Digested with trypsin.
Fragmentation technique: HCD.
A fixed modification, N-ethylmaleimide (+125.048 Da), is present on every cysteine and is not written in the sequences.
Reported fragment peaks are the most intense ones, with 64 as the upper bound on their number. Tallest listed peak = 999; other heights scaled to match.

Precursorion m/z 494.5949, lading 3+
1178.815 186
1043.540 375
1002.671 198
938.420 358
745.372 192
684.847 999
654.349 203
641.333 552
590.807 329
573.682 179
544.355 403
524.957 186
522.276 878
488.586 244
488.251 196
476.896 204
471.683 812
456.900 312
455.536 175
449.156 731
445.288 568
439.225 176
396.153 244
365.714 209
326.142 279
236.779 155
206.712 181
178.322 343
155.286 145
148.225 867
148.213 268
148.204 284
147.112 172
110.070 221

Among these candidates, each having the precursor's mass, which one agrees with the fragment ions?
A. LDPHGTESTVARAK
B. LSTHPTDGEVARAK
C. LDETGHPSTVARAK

Option B: LSTHPTDGEVARAK. Matched b and y ions by option: 5 for A, 11 for B and 5 for C.

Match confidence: 0.99
Explained peaks: 147.112: y1 | 445.288: y4 | 544.355: y5 | 365.714: y7++ | 1043.540: y10 | 522.276: y10++ | 590.807: y11++ | 641.333: y12++ | 684.847: y13++ | 456.900: y13+++ | 439.225: b4 | 938.420: b9 | 488.586: precursor-H2O+++ | 110.070: imm H